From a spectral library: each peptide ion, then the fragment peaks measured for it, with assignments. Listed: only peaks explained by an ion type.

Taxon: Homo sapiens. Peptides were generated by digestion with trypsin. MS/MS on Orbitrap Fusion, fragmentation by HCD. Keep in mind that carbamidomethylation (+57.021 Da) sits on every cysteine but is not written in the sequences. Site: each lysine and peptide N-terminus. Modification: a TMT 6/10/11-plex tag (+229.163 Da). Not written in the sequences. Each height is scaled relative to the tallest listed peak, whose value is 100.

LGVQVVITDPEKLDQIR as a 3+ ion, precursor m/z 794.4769
175.119 9 y(1)
230.170 11 cleaved tag
288.203 2 y(2)
315.259 3 a(1)
343.254 5 b(1)
400.276 3 b(2)
416.261 15 y(3)
471.349 2 a(3)
499.344 7 b(3)
501.319 4 y(6)++
614.367 100 y(8)++
627.403 12 b(4)
722.398 2 y(10)++
726.472 15 b(5)
778.946 2 y(11)++
788.477 2 prec-H2O+++
788.813 4 prec-H2O+++ 13C
812.471 5 internal-PEKLD
825.541 14 b(6)
878.010 2 y(13)++
938.626 5 b(7)
942.044 3 y(14)++
983.586 10 b(14)++
1020.089 5 y(16)++
1104.156 2 b(16)++
1154.698 40 b(9)
1227.728 10 y(8)
1342.751 2 y(9)
1443.803 3 y(10)
1556.884 2 y(11)
Confidence in the match: 99%

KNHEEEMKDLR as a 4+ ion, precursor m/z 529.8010
110.071 7 imm H
175.119 9 y(1)
230.170 11 cleaved tag
288.203 63 y(2)
351.239 2 b(2)++
419.769 2 b(3)++
484.292 6 b(4)++
525.294 3 prec-H2O++++
525.545 8 prec-NH3++++
525.795 4 prec-NH3++++ 13C
548.810 2 b(5)++
571.992 2 b(8)+++
575.307 4 y(7)++
604.330 4 b(6)-H2O++
610.332 100 b(9)+++
613.332 2 b(6)++
613.832 2 b(6)++ 13C
648.021 4 b(10)+++
765.383 2 y(10)++
Confidence in the match: 99%

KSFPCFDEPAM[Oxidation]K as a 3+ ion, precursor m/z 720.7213
120.081 5 imm F
230.170 27 cleaved tag
314.205 8 y(4)-CH4SO++
337.733 9 b(2)++
346.204 23 y(4)++
376.275 22 y(1)
411.267 26 b(3)++
459.313 13 y(2)-CH4SO
523.310 6 y(2)
530.350 11 y(3)-CH4SO
539.809 22 b(5)++
587.429 8 b(1)
594.348 8 y(3)
613.342 8 b(6)++
627.403 63 y(4)-CH4SO
670.859 80 b(7)++
674.459 8 b(2)
691.401 32 y(4)
699.383 100 prec-CH4SO+++
735.379 50 b(8)++
756.445 17 y(5)-CH4SO
783.907 6 b(9)++
793.535 8 a(3)
820.439 11 y(5)
821.525 18 b(3)
871.472 12 y(6)-CH4SO
935.473 7 y(6)
1018.540 6 y(7)-CH4SO
1275.630 11 y(9)-CH4SO
1340.711 11 b(7)
1469.753 15 b(8)
Confidence in the match: 99%

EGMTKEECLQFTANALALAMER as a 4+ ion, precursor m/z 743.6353
101.071 4 imm Q
120.081 24 imm F
133.043 5 imm C(cam)
157.134 4 internal-AL-CO
158.092 3 y(1)-NH3
175.119 12 y(1)
185.128 6 internal-AL
186.087 8 internal-AN
230.170 6 cleaved tag
242.150 4 internal-LQ
257.124 4 internal-ANA
287.135 6 y(2)-NH3
435.202 12 y(3)
503.294 14 b(5)++
506.239 30 y(4)
547.276 4 b(3)
567.815 16 b(6)++
619.324 37 y(5)
632.337 40 b(7)++
690.361 77 y(6)
703.350 4 b(8)-H2O++
712.352 64 b(8)++
768.895 57 b(9)++
803.445 50 y(7)
832.924 100 b(10)++
874.483 19 y(8)
906.458 28 b(11)++
947.976 12 b(12)-H2O++
956.982 15 b(12)++
971.496 4 y(9)-NH3
983.495 6 b(13)-H2O++
988.526 32 y(9)
992.500 7 b(13)++
1042.532 5 y(10)-NH3
1049.523 12 b(14)++
1059.562 19 y(10)
1085.040 14 b(15)++
1143.586 5 y(11)-NH3
1160.610 12 y(11)
1307.677 7 y(12)
Confidence in the match: 99%